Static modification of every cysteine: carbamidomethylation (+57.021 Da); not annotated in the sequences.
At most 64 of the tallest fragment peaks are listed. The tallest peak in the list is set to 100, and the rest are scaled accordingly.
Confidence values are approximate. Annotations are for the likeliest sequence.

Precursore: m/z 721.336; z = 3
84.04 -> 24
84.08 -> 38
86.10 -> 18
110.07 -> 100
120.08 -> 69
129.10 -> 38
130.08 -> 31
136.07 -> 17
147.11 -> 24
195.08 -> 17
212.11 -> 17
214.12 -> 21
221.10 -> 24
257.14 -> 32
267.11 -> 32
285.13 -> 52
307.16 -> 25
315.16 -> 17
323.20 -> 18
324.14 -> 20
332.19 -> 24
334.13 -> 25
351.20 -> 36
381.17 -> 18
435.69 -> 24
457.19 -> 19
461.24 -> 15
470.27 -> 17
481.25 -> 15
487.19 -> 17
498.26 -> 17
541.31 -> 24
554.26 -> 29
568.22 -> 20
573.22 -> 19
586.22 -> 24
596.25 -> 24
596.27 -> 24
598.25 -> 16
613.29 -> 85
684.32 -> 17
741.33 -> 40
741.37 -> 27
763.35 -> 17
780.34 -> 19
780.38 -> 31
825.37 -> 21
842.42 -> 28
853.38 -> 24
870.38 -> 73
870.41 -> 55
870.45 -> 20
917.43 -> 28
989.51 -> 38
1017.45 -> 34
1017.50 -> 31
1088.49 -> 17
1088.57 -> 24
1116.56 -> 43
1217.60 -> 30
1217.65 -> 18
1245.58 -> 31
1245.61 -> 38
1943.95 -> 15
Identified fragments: 147.11 (y1), 332.19 (y3), 461.24 (y4), 780.34 (y7), 917.43 (y8), 214.12 (b2), 351.20 (b3), 498.26 (b4), 613.29 (b5), 307.16 (b5^2), 684.32 (b6), 741.33 (b7), 870.38 (b8), 435.69 (b8^2), 1017.45 (b9), 1116.56 (b10), 1245.58 (b11), 130.08 (y1-NH3), 315.16 (y3-NH3), 763.35 (y7-NH3), 596.25 (b5-NH3), 853.38 (b8-NH3), 323.20 (a3), 470.27 (a4), 195.08 (int(GH)), 257.14 (int(HF-CO)), 267.11 (int(EH)), 285.13 (int(HF)), 457.19 (int(GHFD)), 84.04 (Imm-E-H2O), 84.08 (Imm-K-NH3), 120.08 (Imm-F)
Match: RGHFDAGEFVEHFGDENAK
Confidence: 99%
Other contenders: none
Molecular formula: C95H132N28O31; Bond coverage: 14 of 18; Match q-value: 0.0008

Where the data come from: The sample: organism: Helicobacter pylori. The enzyme used for digestion was trypsin.